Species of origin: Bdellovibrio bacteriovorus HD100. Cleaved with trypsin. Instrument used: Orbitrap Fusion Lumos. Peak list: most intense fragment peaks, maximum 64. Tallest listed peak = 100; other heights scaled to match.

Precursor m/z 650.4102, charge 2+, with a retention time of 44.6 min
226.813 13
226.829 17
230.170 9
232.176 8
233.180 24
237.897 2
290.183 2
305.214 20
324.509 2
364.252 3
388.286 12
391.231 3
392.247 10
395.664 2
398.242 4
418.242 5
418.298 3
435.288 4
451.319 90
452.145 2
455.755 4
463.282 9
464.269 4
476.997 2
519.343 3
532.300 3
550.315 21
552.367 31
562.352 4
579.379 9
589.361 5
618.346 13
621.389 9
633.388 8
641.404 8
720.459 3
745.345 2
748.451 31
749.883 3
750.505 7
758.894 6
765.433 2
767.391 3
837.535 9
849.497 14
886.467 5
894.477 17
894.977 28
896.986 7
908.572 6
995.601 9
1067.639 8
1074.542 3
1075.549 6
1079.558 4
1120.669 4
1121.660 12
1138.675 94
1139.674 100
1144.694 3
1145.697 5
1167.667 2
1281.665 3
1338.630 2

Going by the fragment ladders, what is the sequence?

Neutral mass 1298.806 Da (precursor m/z 650.4102, 2+).

y ladder, starting at 19.018 for water plus a proton, read from the C-terminus:
y1 451.319: +432.301 = K(+304.21)
y2 552.367: +101.048 = T
y4 750.505: +198.138 = possibly V + V
y5 837.535: +87.030 = S
y6 908.572: +71.037 = A
Last y -> MH+ (whole peptide): 391.24 = S with the terminal +304.21

Take a proton (1.007) as the start and read the b series from the N-terminus:
b1 392.247: +391.240 = S with the terminal +304.21
b2 463.282: +71.035 = A
b3 550.315: +87.033 = S
b5 748.451: +198.136 = possibly V + V
b6 849.497: +101.046 = T
MH+ less water exceeds the last b ion by 432.31, corresponding to K(+304.21)

So far the sequence reads (+304.21)-SAS[198.136 Da]TK(+304.21), with masses in place of the unread parts.

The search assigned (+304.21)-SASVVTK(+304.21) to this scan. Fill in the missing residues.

The gap of 198.136 is VV, calculated 198.137.
Peptide mass: 1298.805 Da (calculated).

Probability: 95%
Interpreted peaks:
451.319 y1
552.367 y2
750.505 y4
837.535 y5
908.572 y6
392.247 b1
463.282 b2
550.315 b3
748.451 b5
849.497 b6
532.300 b3-H2O
364.252 a1
435.288 a2
720.459 a5
641.404 p-H2O^2
305.214 whole tag